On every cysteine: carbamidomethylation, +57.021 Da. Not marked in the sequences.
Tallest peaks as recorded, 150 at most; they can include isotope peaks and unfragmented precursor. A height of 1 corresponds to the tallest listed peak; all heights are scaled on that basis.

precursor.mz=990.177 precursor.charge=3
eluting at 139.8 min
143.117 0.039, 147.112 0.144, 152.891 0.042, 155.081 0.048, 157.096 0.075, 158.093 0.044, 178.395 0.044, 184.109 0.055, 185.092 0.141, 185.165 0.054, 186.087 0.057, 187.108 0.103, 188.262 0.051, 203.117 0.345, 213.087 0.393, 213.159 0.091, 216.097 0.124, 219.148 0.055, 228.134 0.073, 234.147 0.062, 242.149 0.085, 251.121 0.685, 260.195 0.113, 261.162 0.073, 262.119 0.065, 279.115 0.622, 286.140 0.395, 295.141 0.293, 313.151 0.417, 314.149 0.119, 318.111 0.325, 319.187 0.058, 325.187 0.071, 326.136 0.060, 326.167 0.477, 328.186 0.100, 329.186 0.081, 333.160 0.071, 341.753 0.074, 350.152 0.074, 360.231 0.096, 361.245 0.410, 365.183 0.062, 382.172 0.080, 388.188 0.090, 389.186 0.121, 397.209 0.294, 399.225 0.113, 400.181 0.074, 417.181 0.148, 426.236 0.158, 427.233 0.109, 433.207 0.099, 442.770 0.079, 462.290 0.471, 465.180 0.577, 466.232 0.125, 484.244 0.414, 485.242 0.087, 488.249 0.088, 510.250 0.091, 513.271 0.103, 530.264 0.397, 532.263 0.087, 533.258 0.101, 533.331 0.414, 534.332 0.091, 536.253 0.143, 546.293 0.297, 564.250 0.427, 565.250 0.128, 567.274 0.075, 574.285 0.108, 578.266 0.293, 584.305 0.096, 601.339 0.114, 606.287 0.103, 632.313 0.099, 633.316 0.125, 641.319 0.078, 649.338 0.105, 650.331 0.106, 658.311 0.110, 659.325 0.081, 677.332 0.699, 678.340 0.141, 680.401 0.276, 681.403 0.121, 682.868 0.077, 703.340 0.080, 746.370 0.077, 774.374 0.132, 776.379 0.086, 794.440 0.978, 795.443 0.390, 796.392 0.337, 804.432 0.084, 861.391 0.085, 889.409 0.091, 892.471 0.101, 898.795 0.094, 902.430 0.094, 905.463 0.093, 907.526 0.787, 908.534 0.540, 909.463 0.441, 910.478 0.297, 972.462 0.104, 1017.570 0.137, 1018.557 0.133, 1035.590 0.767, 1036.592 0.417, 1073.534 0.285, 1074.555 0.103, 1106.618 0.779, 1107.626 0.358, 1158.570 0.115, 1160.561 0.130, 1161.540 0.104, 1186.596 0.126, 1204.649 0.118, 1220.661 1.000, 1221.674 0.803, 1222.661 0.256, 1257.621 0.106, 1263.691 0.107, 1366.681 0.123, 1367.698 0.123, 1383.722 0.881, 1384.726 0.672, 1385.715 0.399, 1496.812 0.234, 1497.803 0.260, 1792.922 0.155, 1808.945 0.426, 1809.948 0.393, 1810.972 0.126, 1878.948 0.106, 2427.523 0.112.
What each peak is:
y(1)	147.11
y(2)	260.20
y(3)	361.25
y(4)	462.29
y(5)	533.33
y(6)	680.40
y(7)	794.44
y(8)	907.53
y(9)	1035.59
y(10)	1106.62
y(11)	1220.66
y(12)	1383.72
y(13)	1496.81
y(16)	1808.95
b(2)	279.12
b(3)	350.15
b(4)	465.18
b(5)	564.25
b(6)	677.33
b(7)	774.37
b(8)	889.41
b(10)	1073.53
b(11)	1160.56
b(12)	1257.62
y(9)-H2O	1017.57
y(9)-NH3	1018.56
y(12)-NH3	1366.68
y(14)-NH3++	804.43
y(17)-NH3	1878.95
b(6)-H2O	659.33
a(2)	251.12
a(5)	536.25
a(6)	649.34
int(SP-CO)	157.10
int(NA-CO)	158.09
int(SP)	185.09
int(VL-CO)	185.17
int(NA)	186.09
int(PD)	213.09
int(VL)	213.16
int(SQ)	216.10
int(LN)	228.13
int(QL)	242.15
int(NF)	262.12
int(ADV)	286.14
int(PSQ-H2O)	295.14
int(PSQ)	313.15
int(MAD)	318.11
int(DVL)	328.19
int(PDLA)	397.21
int(ADVL)	399.23
int(SPSQ)	400.18
int(MADV)	417.18
int(PSQL)	426.24
int(NAQL)	427.23
int(PSQLYN)	703.34
y(5) 13C	534.33
b(5) 13C	565.25
b(6) 13C	678.34
y(6) 13C	681.40
y(7) 13C	795.44
y(8) 13C	908.53
y(9) 13C	1036.59
y(10) 13C	1107.63
y(11) 13C	1221.67
y(12) 13C	1384.73
y(13) 13C	1497.80
y(16) 13C	1809.95
Rank 1: FMADVLPDLASPSQLYNAQLNFATTLK - 99%
Chemical formula: C135H210N32O41S
Calculated monoisotopic mass: 2967.5052 Da
Share of listed intensity explained: 69%
Bonds covered: 23 of 26
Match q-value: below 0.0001
Protein's organism: Bdellovibrio bacteriovorus
Measured neutral mass: 2967.509 Da

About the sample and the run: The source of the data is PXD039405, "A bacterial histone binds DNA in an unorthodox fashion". The sample: organism: Bdellovibrio bacteriovorus; material: cells; extract: whole cell extract; method: Q Exactive, HCD, 120 min gradient. Digestion enzyme: trypsin. Peptide fragmentation: HCD.